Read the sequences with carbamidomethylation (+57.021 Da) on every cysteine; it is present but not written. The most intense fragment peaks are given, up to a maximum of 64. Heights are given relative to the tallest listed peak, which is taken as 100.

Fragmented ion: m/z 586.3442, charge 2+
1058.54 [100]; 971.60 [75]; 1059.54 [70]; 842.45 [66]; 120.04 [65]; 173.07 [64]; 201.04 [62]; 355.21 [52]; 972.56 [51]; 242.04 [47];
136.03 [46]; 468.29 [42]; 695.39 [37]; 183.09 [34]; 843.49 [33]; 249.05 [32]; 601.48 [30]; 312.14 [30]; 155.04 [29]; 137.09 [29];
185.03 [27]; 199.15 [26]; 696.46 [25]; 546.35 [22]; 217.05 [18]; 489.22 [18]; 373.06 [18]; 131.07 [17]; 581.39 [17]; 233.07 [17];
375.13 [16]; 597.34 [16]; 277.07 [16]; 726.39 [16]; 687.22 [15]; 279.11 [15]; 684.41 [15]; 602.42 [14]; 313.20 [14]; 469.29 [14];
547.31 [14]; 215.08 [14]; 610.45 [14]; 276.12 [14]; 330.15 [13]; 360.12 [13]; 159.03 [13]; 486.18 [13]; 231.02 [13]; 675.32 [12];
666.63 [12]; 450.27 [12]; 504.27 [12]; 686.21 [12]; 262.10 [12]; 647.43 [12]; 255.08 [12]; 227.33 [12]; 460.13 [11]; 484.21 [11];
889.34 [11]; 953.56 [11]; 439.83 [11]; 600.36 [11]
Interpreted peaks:
y1 +K[+8.0142]: 155.04
y2 +S: 242.04
y3 +L: 355.21
y4 +L: 468.29
y5 +L: 581.39
y6 +N: 695.39
y7 +F: 842.45
y8 +E: 971.60
y8^2: 486.18
y9 +S: 1058.54
b2 +LS: 201.04
b3 +E: 330.15
y4-H2O: 450.27
b2-H2O: 183.09
b3-H2O: 312.14
b6-H2O: 686.21
b6-NH3: 687.22
a2: 173.07
immonium F: 120.04
y4 13C: 469.29
y7 13C: 843.49
y8 13C: 972.56
y9 13C: 1059.54
Matches:
  LSEFNLLLSK[+8.0142] | 99%
Modifications: a heavy SILAC label on K10
Calculated mass: 1170.6740 Da
Error: -0.1 ppm
Explained intensity: 58%
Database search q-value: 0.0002
From protein: Midasin (MDN1, Q12019)
Location: 2678-2687
Organism: Saccharomyces cerevisiae
Observed mass: 1170.674 Da
Order not shown by the fragments: none

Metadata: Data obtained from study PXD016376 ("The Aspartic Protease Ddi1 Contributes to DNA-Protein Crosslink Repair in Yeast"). Sample origin: Saccharomyces cerevisiae. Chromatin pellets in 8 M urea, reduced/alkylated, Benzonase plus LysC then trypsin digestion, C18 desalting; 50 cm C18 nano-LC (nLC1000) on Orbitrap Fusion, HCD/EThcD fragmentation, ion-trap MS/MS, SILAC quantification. Experimental condition: material: chromatin fraction. Cleaved with trypsin. Acquisition: HCD on Orbitrap Fusion. MS2 resolution: low (0.5 m/z tolerance).